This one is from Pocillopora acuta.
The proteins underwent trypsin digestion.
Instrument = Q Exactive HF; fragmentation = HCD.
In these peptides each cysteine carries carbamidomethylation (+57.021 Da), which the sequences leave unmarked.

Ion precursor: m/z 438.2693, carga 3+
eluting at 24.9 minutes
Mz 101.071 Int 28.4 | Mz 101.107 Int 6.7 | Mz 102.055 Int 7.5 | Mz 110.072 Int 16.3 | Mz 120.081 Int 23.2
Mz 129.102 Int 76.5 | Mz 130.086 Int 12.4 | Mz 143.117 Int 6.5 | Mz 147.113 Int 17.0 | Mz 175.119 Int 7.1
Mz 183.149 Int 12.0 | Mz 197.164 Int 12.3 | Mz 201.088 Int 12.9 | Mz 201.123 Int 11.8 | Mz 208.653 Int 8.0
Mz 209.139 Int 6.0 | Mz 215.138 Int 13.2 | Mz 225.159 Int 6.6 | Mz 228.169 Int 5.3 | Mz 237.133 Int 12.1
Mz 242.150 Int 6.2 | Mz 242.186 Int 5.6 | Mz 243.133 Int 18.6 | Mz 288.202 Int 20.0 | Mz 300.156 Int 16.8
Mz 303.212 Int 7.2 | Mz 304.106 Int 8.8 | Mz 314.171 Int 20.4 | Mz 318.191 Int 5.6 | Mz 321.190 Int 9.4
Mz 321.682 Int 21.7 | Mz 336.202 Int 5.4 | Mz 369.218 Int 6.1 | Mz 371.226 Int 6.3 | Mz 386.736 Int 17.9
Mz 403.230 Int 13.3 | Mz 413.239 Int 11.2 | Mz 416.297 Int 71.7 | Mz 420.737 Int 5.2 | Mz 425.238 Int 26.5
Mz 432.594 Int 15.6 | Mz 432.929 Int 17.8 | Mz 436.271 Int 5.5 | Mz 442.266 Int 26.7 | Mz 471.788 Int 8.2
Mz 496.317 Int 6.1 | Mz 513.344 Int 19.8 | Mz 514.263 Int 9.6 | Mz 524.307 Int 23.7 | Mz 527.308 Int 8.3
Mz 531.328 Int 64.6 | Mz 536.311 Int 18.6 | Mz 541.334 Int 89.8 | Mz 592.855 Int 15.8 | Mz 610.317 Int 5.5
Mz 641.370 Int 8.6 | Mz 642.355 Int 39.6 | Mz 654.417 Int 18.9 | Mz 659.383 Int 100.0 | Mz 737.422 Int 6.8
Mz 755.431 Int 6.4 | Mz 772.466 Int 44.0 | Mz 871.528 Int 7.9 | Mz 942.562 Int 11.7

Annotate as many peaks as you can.
147.113 [y1 +K], 303.212 [y2 +R], 416.297 [y3 +L], 208.653 [y3^2], 531.328 [y4 +D], 659.383 [y5 +Q], 772.466 [y6 +I], 386.736 [y6^2], 871.528 [y7 +V], 436.271 [y7^2], 942.562 [y8 +A], 471.788 [y8^2], 536.311 [y9^2 +E], 592.855 [y10^2 +L], 242.186 [b2 +KL], 371.226 [b3 +E], 442.266 [b4 +A], 541.334 [b5 +V], 654.417 [b6 +I], 129.102 [y1-H2O], 130.086 [y1-NH3], 641.370 [y5-H2O], 642.355 [y5-NH3], 321.190 [y5-H2O^2], 321.682 [y5-NH3^2], 755.431 [y6-NH3], 527.308 [y9-H2O^2], 225.159 [b2-NH3], 425.238 [b4-NH3], 524.307 [b5-NH3], 101.107 [a1], 432.594 [p-NH3^3], 201.088 [int EA], 215.138 [int LE-CO], 242.150 [int IQ], 243.133 [int LE], 300.156 [int EAV], 314.171 [int LEA], 413.239 [int LEAV], 101.071 [imm Q], 102.055 [imm E], 432.929 [p-NH3^3 iso1]

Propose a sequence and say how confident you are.
KLEAVIQDLRK
How sure: 99%
Other candidates: none

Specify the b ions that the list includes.
b2, b3, b4, b5 and b6.

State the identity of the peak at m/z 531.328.
Peak at m/z 531.328, assigned y4: the last 4 residues (DLRK), charge 1+.

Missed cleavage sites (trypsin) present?
2 (after K1 and R10).